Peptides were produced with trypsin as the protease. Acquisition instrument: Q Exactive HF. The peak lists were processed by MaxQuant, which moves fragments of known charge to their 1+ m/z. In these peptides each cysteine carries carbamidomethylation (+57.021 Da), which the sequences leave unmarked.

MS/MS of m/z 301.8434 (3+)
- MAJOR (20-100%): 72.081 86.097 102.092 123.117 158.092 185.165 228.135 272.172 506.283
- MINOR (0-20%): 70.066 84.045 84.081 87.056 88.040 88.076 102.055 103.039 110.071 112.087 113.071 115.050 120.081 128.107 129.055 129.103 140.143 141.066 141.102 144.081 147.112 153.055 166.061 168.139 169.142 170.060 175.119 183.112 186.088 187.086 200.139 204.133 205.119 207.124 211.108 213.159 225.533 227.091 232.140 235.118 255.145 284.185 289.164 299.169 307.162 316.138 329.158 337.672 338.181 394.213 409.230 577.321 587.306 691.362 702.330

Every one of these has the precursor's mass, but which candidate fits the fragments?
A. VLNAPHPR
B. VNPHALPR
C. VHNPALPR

Pick A, VLNAPHPR.

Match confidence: 99%
Peak assignments:
- 175.119: y1
- 272.172: y2
- 409.230: y3
- 205.119: y3^2+
- 506.283: y4
- 577.321: y5
- 289.164: y5^2+
- 691.362: y6
- 213.159: b2
- 158.092: y1-NH3
- 255.145: y2-NH3
- 337.672: y6-NH3^2+
- 394.213: y7-NH3^2+
- 185.165: a2
- 186.088: internal-NA
- 200.139: internal-LN-CO
- 207.124: internal-PH-CO
- 228.135: internal-LN
- 235.118: internal-PH
- 299.169: internal-LNA
- 70.066: imm P
- 72.081: imm V
- 86.097: imm L/I
- 87.056: imm N
- 110.071: imm H
- 112.087: imm R-NH3